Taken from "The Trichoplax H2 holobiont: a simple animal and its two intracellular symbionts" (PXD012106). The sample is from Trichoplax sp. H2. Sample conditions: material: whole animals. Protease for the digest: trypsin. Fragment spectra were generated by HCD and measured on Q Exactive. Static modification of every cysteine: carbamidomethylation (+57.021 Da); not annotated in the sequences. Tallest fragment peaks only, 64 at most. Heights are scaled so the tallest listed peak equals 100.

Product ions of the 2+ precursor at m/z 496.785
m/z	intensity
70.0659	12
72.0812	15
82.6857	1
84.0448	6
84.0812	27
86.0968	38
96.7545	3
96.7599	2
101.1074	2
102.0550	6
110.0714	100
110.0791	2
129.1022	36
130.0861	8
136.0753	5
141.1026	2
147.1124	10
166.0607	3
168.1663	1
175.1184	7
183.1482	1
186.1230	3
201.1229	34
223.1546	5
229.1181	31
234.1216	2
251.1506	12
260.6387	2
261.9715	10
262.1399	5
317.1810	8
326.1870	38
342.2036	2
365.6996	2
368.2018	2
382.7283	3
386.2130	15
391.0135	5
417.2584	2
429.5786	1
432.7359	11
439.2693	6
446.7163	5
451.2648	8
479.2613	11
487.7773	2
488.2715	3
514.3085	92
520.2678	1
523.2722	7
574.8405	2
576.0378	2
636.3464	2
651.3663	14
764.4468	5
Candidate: DLLHPNRK, probability 99%
Formula: C43H73N15O12
Explained intensity: 78%
Neutral mass: 991.555 Da
Ion assignments: 70.0659 [P immonium] | 84.0812 [K-NH3 immonium] | 86.0968 [L/I immonium] | 101.1074 [K immonium] | 110.0714 [H immonium] | 129.1022 [y1-H2O] | 130.0861 [y1-NH3] | 147.1124 [y1] | 201.1229 [a2] | 223.1546 [internal LH-CO] | 229.1181 [b2] | 251.1506 [internal LH] | 326.1870 [y5(2+)] | 342.2036 [b3] | 368.2018 [internal PNR] | 382.7283 [y6(2+)] | 417.2584 [y3] | 439.2693 [y7(2+)] | 451.2648 [a4] | 479.2613 [b4] | 487.7773 [prec-H2O(2+)] | 488.2715 [prec-NH3(2+)] | 514.3085 [y4] | 651.3663 [y5] | 764.4468 [y6]